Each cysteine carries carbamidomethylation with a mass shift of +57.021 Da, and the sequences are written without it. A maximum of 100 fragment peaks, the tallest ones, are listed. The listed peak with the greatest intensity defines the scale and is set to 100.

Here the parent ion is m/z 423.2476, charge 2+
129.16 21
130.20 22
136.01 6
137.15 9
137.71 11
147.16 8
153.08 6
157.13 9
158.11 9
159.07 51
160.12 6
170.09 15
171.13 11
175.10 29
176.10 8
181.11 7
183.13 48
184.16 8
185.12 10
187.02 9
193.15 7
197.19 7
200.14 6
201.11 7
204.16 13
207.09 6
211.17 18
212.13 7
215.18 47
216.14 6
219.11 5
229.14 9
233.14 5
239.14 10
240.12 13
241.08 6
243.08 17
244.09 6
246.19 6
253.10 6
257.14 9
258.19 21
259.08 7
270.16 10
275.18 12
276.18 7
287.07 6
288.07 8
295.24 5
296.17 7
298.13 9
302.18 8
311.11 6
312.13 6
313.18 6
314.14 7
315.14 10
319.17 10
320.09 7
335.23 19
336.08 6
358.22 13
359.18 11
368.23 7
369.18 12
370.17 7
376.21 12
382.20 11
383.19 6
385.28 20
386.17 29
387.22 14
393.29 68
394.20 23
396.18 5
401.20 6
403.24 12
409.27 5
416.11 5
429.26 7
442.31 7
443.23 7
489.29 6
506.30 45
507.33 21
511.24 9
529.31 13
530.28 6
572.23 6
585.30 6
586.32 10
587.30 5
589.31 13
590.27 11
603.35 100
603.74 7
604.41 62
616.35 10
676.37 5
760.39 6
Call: LEPIFAR
Confidence in the match: almost certain, 99%
Precursor error: -0.0 ppm | Share of listed intensity explained: 32% | Cleavages seen: 5 of 6 | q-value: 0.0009 | Protein: Dihydroorotase, multifunctional complex type (Tery_2177, Q113B6) | Location: 167-173 | Species: Trichodesmium erythraeum | Precursor neutral mass: 844.481 Da | Residues whose order the peaks leave open: L1-E2
Peak assignments:
175.10  y1
246.19  y2
393.29  y3
506.30  y4
603.35  y5
243.08  b2
157.13  y1-18
158.11  y1-17
229.14  y2-17
376.21  y3-17
489.29  y4-17
586.32  y5-17
215.18  a2
312.13  a3
394.20  y3 isotope
507.33  y4 isotope

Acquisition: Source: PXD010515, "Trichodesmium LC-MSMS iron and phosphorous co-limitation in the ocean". Species: Trichodesmium erythraeum IMS101. Conditions of this sample: strain: IMS101. Proteolysis: trypsin. Data acquired on Orbitrap Fusion. Fragment masses are of low resolution, good to about 0.5 m/z.